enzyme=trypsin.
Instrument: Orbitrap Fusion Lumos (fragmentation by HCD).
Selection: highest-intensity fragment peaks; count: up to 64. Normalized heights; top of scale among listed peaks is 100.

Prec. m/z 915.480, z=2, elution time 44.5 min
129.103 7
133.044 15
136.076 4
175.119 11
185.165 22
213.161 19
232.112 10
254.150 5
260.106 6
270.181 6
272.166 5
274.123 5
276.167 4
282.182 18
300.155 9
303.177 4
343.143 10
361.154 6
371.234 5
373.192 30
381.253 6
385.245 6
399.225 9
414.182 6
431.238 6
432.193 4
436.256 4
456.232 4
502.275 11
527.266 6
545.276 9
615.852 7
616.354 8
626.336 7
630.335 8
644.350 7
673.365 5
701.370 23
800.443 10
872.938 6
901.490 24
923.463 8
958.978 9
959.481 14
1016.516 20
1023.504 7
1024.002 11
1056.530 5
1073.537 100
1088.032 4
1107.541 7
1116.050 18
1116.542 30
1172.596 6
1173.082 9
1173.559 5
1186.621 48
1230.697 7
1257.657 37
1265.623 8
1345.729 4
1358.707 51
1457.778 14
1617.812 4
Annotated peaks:
| m/z | ion |
|---|---|
| 175.12 | y1 |
| 303.18 | y2 |
| 431.24 | y3 |
| 502.28 | y4 |
| 630.34 | y5 |
| 701.37 | y6 |
| 800.44 | y7 |
| 1016.52 | y9 |
| 1073.54 | y10 |
| 1186.62 | y11 |
| 1257.66 | y12 |
| 1358.71 | y13 |
| 1457.78 | y14 |
| 1617.81 | y15 |
| 213.16 | b2 |
| 373.19 | b3 |
| 644.35 | b6 |
| 626.34 | b6-18 |
| 185.17 | a2 |
| 616.35 | a6 |
| 232.11 | C(cam)V-28 internal |
| 260.11 | C(cam)V internal |
| 274.12 | LC(cam) internal |
| 300.16 | LGE internal |
| 343.14 | C(cam)VT-18 internal |
| 361.15 | C(cam)VT internal |
| 385.25 | VTAL internal |
| 432.19 | C(cam)VTA internal |
| 133.04 | imm C(cam) |
Interpretation: VLC(cam)VTALGESVAQAQQR (0.99)
Molecular formula: C76H132N24O26S
Calculated monoisotopic mass: 1828.9465 Da
Share of listed intensity explained: 63%
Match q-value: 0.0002